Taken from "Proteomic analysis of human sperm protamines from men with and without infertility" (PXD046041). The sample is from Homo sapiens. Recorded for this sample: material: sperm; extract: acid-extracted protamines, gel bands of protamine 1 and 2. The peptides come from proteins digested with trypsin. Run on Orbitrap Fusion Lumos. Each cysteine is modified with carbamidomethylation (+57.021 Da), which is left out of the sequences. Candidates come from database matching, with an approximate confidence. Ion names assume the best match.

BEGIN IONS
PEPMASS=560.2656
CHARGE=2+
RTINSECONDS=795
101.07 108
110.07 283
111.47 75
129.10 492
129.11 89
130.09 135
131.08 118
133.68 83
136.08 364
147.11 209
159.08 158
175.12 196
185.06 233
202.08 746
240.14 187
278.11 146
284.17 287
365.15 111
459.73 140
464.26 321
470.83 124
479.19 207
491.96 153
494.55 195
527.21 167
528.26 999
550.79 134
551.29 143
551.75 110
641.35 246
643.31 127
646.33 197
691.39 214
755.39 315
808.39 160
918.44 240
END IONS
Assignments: 147.11 = y(1), 284.17 = y(2), 528.26 = y(4), 641.35 = y(5), 755.39 = y(6), 918.44 = y(7), 459.73 = y(7)(2+), 202.08 = b(2), 365.15 = b(3), 479.19 = b(4), 129.10 = y(1)-H2O, 130.09 = y(1)-NH3, 464.26 = y(4)-CH4SO, 691.39 = y(6)-CH4SO, 185.06 = b(2)-NH3, 551.75 = p-NH3(2+), 278.11 = internal-NY, 110.07 = immonium H, 136.08 = immonium Y
Match: SNYNLPM[Oxidation]HK, probability 99%
Mass error: -1.1 ppm; Backbone bonds with an ion: 6 of 8; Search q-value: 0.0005; Protein match: Large ribosomal subunit protein uL4 (RPL4, P36578); Position in protein: 275-283; Protein's organism: Homo sapiens; Observed mass: 1118.517 Da; Order not shown by the fragments: S1-N2, P6-M7